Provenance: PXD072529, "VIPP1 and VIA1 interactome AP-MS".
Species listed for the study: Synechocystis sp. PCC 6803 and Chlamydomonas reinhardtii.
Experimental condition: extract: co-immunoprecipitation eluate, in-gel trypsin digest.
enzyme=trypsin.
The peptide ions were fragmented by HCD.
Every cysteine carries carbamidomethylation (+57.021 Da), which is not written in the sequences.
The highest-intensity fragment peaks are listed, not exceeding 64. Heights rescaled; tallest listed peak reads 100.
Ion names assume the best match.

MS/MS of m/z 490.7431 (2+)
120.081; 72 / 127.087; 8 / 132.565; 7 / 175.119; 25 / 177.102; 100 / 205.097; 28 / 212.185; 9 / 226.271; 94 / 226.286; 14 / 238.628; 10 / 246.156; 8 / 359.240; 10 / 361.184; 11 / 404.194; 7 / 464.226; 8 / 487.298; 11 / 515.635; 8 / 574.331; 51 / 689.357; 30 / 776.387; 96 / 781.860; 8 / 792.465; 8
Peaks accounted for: imm(F) = 120.081; y(1) = 175.119; a(2) = 177.102; b(2) = 205.097; y(2) = 246.156; y(3) = 359.240; y(4) = 487.298; y(5) = 574.331; y(6) = 689.357; y(7) = 776.387
Proposed peptides:
1) GFSDSQIAR [99%]
Theoretical neutral mass: 979.4723 Da; Mass error: -0.7 ppm; Intensity explained: 69%; Bond coverage: 7 of 8; Organism: Chlamydomonas reinhardtii